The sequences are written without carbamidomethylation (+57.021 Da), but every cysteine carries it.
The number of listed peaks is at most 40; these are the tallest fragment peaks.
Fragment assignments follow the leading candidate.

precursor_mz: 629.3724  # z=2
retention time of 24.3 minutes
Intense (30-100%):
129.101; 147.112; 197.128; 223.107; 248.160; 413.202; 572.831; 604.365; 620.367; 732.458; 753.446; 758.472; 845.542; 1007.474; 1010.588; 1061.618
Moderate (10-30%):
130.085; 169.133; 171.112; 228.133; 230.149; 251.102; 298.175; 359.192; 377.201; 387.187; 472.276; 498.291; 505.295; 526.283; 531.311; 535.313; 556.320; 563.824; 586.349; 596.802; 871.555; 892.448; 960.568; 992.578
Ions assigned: 147.112 (y1 +K), 248.160 (y2 +T), 377.201 (y3 +E), 505.295 (y4 +K), 604.365 (y5 +V), 732.458 (y6 +K), 845.542 (y7 +I), 960.568 (y8 +D), 1061.618 (y9 +T), 531.311 (y9²⁺), 197.128 (b2 +[+26.0157]-LG), 298.175 (b3 +T), 413.202 (b4 +D), 526.283 (b5 +I), 753.446 (b7 +KV), 1010.588 (b9 +KE), 556.320 (b10²⁺ +T), 129.101 (y1-H2O), 130.085 (y1-NH3), 230.149 (y2-H2O), 359.192 (y3-H2O), 586.349 (y5-H2O), 472.276 (y8-NH3²⁺), 992.578 (b9-H2O), 169.133 (a2), 498.291 (a5), 620.367 (p-H2O²⁺), 387.187 (internal GTDI)
Putative IDs: {"[+26.0157]-LGTDIKVKETK": 0.85}
Mods: an acetaldehyde adduct on the N-terminus | Precursor mass error: -3.0 ppm | Matched intensity: 74% | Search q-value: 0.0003 | Residues whose order the peaks leave open: L1-G2

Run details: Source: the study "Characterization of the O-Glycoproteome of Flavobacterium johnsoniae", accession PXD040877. Organism of origin: Flavobacterium johnsoniae UW101. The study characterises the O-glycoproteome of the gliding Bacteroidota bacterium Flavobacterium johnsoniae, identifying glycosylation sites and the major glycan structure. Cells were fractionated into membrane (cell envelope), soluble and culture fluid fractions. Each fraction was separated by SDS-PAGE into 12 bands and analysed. Sample conditions: strain: UW101; extract: SDS-PAGE gel bands, trypsin digest. Digestion enzyme: trypsin. For these measurements the instrument was Orbitrap Fusion Lumos.